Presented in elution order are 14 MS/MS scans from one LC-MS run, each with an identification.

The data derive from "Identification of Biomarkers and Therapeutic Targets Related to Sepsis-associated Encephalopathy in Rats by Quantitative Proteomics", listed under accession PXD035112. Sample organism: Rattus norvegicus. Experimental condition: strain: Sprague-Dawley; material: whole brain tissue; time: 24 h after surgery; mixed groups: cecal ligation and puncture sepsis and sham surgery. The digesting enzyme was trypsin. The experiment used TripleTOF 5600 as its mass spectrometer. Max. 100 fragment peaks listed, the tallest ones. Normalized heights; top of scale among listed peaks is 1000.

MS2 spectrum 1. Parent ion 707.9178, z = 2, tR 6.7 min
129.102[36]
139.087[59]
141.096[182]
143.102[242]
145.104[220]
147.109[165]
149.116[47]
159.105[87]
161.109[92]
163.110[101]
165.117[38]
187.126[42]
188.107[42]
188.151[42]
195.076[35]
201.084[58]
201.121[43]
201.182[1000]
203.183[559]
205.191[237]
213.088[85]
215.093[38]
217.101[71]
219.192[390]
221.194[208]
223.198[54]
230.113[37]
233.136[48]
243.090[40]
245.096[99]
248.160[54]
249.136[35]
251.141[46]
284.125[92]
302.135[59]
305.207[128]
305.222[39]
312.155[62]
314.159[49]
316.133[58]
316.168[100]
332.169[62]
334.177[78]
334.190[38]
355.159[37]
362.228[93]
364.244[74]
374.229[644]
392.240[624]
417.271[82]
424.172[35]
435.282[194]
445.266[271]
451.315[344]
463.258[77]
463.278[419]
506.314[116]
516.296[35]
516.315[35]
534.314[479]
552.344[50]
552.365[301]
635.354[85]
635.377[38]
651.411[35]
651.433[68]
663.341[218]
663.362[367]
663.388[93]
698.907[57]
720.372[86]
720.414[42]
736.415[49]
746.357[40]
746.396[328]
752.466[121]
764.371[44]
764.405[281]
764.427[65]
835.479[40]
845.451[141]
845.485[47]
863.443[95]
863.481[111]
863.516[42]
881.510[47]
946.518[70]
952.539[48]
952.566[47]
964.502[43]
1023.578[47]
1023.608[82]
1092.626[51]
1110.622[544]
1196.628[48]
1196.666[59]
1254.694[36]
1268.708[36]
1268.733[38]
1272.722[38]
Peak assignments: int AET-18 284.125, int AET 302.135, a1 364.244, b1 392.240, a2 435.282, b2-18 445.266, y1 451.315, b2 463.278, a3 506.314, b3-18 516.315, b3 534.314, y2 552.365, y3 651.433, b4 663.362, precursor-18^2 698.907, a5 736.415, b5-18 746.396, b5 764.405, a6 835.479, b6-18 845.451, b6 863.481, y5-18 863.516, y5 881.510, b7-18 946.518, y6 952.566, y7 1023.608
Top hit: [+304.2054]-SAAETVTK[+304.2054] - 0.99

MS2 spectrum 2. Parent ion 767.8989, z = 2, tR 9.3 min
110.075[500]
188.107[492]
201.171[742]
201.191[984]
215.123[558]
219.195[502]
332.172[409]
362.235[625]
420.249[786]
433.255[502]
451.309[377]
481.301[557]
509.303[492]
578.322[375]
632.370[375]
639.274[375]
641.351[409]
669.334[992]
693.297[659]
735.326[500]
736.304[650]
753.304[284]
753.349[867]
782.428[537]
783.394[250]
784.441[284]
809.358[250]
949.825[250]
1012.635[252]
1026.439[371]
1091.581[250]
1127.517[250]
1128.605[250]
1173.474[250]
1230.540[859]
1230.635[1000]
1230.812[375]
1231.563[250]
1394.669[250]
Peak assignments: int PPH 332.172, b1 362.235, b2 509.303, y5-17 639.274, b3 669.334, y6 753.349
Top hit: [+304.2054]-GFC[+57.0215]LPPHC[+57.0215]SR - 0.90

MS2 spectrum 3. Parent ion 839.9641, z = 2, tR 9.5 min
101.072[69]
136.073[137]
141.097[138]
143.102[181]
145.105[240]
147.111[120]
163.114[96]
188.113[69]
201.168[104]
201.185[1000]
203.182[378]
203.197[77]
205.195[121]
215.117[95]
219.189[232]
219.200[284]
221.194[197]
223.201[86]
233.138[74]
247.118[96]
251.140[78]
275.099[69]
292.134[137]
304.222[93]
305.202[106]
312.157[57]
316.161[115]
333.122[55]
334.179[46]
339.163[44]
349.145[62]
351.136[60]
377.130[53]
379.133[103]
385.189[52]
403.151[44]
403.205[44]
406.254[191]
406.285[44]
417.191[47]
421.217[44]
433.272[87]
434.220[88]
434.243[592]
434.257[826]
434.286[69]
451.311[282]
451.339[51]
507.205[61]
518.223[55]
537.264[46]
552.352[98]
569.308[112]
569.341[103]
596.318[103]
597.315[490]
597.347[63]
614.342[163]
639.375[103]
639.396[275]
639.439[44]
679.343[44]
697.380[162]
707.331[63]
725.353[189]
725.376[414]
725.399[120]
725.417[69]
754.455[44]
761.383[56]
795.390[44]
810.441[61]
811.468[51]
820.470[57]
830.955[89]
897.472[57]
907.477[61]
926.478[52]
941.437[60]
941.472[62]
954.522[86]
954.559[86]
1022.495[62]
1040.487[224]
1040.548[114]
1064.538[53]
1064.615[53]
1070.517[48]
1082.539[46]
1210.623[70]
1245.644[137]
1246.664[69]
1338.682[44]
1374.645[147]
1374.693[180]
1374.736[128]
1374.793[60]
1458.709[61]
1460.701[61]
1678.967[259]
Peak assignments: a1 406.254, b1 434.257, y1-17 434.286, y1 451.311, b2 597.315, y3 639.396, a3 697.380, b3 725.376, precursor-18^2 830.955, b5-18 907.477, y6 954.559, b6-18 1022.495, y8 1245.644
Top hit: [+304.2054]-EYQLSDSTK[+304.2054] - 0.95

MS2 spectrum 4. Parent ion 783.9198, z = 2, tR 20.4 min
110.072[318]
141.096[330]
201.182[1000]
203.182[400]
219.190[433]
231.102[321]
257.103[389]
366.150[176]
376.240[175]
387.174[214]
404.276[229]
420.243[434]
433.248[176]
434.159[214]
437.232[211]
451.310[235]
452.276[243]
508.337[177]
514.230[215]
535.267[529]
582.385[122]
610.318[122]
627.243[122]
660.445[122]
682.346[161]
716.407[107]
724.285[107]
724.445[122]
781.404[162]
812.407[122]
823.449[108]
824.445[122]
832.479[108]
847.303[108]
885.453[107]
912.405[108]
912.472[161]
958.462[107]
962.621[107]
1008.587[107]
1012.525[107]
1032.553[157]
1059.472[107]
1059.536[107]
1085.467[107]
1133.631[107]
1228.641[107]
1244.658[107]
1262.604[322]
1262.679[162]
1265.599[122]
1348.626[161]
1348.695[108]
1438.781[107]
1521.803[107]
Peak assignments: b1 420.243, y1 451.310, y2 508.337, b2 535.267, b3 682.346, y6 1032.553
Top hit: [+304.2054]-DDFTEFGK[+304.2054] - 0.95

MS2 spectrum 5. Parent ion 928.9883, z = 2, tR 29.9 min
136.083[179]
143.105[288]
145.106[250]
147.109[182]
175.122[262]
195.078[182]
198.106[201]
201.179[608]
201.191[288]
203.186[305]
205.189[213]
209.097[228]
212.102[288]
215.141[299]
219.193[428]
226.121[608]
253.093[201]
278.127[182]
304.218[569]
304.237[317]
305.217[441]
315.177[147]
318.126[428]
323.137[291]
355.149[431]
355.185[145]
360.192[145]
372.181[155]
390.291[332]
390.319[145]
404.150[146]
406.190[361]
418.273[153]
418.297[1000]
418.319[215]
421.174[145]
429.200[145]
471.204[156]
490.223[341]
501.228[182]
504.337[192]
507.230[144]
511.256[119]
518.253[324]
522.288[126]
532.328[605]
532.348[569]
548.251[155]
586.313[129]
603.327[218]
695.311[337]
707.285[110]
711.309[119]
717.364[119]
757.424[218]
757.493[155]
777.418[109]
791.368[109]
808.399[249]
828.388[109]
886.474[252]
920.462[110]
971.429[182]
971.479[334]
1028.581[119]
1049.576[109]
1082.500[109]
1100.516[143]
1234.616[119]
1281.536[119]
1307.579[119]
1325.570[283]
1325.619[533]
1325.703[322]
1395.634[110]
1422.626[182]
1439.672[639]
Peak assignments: y1 175.122, intact tag 305.217, y2-17 318.126, y3 406.190, b1 418.297, int QEY 421.174, a2 504.337, y4 507.230, b2 532.348, y6 695.311, y7-17 791.368, y7 808.399, precursor-17^2 920.462, y8 971.479, b6 1049.576, y9-18 1082.500, y9 1100.516, y11-18 1307.579, y11 1325.619, y12-17 1422.626, y12 1439.672
Top hit: [+304.2054]-LNPQEYLTSTAC[+57.0215]R - 0.99

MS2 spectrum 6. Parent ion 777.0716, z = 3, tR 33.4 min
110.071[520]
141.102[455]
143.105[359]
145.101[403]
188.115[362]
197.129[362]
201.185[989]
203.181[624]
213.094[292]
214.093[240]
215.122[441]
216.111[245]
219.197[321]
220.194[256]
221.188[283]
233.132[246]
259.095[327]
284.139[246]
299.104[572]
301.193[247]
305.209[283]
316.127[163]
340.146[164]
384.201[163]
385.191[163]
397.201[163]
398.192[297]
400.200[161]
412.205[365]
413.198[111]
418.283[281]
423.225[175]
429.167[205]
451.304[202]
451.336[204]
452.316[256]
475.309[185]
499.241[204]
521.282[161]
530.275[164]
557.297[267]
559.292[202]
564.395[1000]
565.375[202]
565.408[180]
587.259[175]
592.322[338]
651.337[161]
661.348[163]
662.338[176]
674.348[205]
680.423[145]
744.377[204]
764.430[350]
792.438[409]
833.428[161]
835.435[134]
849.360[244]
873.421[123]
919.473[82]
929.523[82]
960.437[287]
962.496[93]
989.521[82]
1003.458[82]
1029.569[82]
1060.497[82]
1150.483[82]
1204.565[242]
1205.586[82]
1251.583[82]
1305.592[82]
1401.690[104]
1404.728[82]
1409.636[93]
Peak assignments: immonium H 110.071, intact tag 305.209, b2 521.282, b3 592.322, b4-18 661.348, y6 744.377, b5 792.438, y7 873.421, y8 960.437, y10 1204.565
Top hit: [+304.2054]-SEASLHPVLMSEAPWNTR - 0.90

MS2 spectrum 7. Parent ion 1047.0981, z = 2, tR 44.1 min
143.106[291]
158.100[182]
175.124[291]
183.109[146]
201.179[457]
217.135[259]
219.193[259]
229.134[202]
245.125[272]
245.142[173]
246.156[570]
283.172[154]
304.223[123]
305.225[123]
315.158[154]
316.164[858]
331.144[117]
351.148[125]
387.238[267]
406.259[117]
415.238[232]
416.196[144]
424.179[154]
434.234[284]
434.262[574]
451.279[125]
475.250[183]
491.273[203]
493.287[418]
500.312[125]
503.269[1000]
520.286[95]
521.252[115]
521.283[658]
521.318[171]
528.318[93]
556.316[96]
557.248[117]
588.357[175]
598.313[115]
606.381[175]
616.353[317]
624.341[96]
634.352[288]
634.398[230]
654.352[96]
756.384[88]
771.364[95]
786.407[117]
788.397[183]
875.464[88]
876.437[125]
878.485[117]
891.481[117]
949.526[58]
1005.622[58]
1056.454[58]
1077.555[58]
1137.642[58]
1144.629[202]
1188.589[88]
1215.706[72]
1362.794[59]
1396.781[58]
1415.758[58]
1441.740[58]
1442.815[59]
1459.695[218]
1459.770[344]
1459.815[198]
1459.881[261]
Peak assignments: y2 246.156, int PFA 316.164, a1 406.259, b1 434.262, a2 493.287, b2-18 503.269, b2 521.283, int PFAVI 528.318, y5-17 556.316, a3 606.381, b3-18 616.353, y8 875.464, b5 878.485, b6 949.526, y11 1144.629, y14 1459.770
Top hit: [+304.2054]-ESIPFAVIGSNTVVEAR - 0.90

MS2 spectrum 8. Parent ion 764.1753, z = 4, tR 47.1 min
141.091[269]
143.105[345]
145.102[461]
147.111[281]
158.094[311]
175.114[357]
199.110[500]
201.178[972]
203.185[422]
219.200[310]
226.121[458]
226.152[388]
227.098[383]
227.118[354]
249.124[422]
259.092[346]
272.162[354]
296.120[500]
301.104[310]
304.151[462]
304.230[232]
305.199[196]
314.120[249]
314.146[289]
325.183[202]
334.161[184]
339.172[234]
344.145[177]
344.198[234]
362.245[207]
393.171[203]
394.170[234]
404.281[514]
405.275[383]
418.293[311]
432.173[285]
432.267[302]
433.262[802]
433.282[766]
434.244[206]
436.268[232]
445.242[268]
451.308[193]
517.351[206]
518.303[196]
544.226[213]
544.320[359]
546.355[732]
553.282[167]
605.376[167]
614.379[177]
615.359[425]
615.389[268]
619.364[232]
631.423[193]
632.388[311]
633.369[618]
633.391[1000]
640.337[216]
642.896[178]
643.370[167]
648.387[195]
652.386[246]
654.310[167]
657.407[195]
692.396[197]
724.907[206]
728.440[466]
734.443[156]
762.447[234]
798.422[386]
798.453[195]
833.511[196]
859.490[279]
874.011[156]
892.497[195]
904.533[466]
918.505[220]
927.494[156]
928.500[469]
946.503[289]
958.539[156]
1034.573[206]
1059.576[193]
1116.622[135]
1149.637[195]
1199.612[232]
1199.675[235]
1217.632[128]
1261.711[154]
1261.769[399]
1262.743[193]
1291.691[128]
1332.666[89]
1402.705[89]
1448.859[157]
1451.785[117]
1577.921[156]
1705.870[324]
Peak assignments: y1-17 158.094, int LGT 272.162, a1 405.275, y4^2 433.262, y6^2 518.303, b2 546.355, b3 633.391, y10^2 724.907, y11^2 798.453, b5 859.490, y5-18 904.533, b6-18 928.500, b6 946.503, b8 1116.622, y7 1149.637, b9-18 1199.675, y8 1262.743
Top hit: [+304.2054]-QLSPESLGTLQFGELNLGK[+304.2054]EER - 0.98

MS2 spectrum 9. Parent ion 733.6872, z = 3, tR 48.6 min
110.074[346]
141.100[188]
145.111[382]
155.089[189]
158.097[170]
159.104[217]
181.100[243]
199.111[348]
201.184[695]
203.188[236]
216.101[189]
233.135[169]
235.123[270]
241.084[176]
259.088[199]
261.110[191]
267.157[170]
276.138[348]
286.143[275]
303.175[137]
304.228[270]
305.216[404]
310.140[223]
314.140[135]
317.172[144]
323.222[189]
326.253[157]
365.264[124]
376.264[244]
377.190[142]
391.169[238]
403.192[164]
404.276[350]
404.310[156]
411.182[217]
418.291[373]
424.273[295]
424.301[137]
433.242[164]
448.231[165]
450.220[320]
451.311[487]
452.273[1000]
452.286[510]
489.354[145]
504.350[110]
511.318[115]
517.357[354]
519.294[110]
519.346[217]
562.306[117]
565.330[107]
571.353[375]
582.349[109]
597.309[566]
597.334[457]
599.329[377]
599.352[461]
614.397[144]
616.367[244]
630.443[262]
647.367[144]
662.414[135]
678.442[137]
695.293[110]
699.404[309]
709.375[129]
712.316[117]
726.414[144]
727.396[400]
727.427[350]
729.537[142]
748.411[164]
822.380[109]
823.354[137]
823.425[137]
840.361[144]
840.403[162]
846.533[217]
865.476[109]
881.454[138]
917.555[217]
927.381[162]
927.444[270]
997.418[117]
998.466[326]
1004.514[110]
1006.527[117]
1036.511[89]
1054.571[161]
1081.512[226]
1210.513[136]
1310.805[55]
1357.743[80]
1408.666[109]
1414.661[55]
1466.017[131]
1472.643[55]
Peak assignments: y2 303.175, b1 452.286, a2 571.353, y4 597.309, b2 599.352, a3 699.404, b3 727.396, y6-18 822.380, y6 840.403, y7 927.444, y8 998.466, b6 1054.571, y9-64 1081.512, y12 1472.643
Top hit: [+304.2054]-FFQPTEM[+15.9949]ASQDFFQR - 0.99

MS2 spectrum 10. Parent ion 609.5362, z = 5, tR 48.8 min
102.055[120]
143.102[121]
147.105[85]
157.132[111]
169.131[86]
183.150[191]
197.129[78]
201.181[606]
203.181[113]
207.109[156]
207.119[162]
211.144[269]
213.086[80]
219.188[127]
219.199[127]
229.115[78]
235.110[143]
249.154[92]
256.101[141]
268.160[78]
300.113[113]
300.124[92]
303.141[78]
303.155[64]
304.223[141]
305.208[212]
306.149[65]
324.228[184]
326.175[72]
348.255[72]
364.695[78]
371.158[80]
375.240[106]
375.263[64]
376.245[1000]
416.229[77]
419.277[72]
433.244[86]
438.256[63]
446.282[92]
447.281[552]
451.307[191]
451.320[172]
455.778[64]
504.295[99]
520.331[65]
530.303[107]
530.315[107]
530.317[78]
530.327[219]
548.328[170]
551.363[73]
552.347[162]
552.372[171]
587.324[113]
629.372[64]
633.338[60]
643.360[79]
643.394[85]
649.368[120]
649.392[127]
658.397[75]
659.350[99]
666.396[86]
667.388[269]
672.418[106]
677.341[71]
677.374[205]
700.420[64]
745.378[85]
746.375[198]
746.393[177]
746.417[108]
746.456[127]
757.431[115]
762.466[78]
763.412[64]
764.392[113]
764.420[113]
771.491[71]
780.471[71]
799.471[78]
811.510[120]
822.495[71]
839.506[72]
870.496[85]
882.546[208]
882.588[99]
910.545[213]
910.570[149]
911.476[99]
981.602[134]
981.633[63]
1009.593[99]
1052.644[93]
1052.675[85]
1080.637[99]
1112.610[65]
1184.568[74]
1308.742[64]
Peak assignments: immonium E 102.055, intact tag 305.208, int PIL 324.228, a1 348.255, b1 376.245, b2 447.281, y1 451.320, a3 520.331, int LYRP 530.303, b3-18 530.327, b3 548.328, y2 552.372, int PILYR 643.394, y3-18 649.392, b4-18 659.350, y3 667.388, b4 677.374, b5-18 746.393, y4-18 762.466, b5 764.420, y4 780.471, b6 911.476, b9 1184.568
Top hit: [+304.2054]-AATESFASDPILYRPVAVALDTK[+304.2054] - 0.99

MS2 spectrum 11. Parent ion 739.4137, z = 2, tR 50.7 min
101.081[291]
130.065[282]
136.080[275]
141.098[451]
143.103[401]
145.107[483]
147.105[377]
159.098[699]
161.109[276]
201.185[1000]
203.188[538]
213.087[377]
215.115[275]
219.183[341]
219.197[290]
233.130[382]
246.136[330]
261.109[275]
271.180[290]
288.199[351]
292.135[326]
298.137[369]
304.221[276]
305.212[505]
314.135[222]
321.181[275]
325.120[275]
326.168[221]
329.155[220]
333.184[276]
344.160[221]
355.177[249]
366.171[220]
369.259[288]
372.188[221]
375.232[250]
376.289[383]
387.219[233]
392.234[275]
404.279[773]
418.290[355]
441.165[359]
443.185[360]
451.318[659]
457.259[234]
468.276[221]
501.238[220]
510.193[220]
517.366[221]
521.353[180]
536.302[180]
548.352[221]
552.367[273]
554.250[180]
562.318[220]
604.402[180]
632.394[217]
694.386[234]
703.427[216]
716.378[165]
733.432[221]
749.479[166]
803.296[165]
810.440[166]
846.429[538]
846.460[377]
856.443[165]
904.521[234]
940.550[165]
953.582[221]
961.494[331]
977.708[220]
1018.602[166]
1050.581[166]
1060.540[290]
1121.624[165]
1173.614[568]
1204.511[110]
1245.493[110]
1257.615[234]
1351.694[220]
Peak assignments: y2-17 271.180, y2 288.199, intact tag 305.212, b1 418.290, b2 517.366, a3 604.402, b3 632.394, b4 703.427, y8 846.460, y9 961.494, y10 1060.540
Top hit: [+304.2054]-LVDAVMGAEIR - 0.90

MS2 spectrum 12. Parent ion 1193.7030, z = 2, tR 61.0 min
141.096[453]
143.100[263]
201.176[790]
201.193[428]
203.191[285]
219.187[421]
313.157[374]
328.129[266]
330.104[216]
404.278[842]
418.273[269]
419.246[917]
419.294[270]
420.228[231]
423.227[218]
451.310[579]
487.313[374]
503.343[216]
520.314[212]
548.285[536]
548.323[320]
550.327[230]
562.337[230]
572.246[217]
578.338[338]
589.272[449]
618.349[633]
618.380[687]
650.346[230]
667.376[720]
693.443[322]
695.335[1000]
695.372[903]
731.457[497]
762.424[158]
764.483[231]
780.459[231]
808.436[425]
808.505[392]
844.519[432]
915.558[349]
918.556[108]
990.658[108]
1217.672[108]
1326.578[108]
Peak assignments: y1 451.310, a3 667.376, y3 693.443, b3 695.372, y4 764.483, a4 780.459, b4 808.436, y6 990.658
Top hit: [+304.2054]-NEFIPTNFEILALEK[+304.2054] - 0.90

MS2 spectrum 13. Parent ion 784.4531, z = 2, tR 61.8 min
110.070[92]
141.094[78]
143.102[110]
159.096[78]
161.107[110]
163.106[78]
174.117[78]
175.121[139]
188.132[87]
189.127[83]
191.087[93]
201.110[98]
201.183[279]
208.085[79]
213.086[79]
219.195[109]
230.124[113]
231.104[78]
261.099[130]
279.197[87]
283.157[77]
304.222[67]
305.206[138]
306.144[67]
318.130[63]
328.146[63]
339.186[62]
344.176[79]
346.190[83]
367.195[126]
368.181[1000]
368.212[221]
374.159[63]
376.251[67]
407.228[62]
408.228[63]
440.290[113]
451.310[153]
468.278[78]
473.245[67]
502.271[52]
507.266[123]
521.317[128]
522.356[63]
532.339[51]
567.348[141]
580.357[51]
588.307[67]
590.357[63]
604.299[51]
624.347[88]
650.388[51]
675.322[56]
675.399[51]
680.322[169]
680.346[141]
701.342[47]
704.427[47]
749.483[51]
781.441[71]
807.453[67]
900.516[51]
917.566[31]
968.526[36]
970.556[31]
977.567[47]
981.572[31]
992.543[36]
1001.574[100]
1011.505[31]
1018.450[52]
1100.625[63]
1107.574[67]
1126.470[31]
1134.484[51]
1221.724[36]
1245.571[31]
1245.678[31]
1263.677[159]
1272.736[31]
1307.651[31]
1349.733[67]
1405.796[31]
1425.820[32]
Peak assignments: y1 175.121, a1 440.290, b1 468.278, b2 567.348, b3-18 650.388, y7 900.516, y8 1001.574, y9 1100.625
Top hit: [+304.2054]-YVTLLQELER - 0.90

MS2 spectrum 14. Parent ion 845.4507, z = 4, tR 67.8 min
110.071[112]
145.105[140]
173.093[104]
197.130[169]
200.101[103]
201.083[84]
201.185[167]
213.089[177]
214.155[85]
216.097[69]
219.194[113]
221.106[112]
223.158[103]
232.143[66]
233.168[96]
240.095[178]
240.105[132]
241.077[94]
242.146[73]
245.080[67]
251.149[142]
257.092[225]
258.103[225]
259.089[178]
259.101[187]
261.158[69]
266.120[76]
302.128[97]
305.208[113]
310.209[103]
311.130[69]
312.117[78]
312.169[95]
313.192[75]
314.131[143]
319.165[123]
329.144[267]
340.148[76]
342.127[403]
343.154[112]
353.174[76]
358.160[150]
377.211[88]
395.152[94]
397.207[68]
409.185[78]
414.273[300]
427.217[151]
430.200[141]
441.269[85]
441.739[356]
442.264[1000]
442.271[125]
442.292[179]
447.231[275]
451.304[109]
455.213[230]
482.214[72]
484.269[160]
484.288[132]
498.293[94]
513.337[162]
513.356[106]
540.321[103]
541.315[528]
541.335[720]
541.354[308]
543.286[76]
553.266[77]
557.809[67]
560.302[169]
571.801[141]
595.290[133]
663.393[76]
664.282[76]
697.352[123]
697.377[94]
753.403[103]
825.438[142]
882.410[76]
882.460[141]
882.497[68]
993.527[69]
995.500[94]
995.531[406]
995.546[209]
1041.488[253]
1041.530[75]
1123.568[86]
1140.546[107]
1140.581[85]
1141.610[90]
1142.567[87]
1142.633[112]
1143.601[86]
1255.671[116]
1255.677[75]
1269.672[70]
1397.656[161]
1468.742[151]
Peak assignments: immonium H 110.071, y2 232.143, int AEQ 329.144, int DEI-18 340.148, int PDE 342.127, int DEI 358.160, b4^2 377.211, a1 414.273, y4-17 430.200, b5^2 441.739, b1 442.271, y4 447.231, int PDEI 455.213, a2 513.337, b2 541.335, y5-17 543.286, b7^2 571.801, y6 697.377, y7 825.438, b5 882.460, b6 995.546, y9 1041.488, y10-17 1123.568, y10 1140.581, b7 1142.633, b8 1255.677, y12 1397.656, y13 1468.742
Top hit: [+304.2054]-HVPDEIFLLTAEQIAQEVSEQHLSQGR - 0.99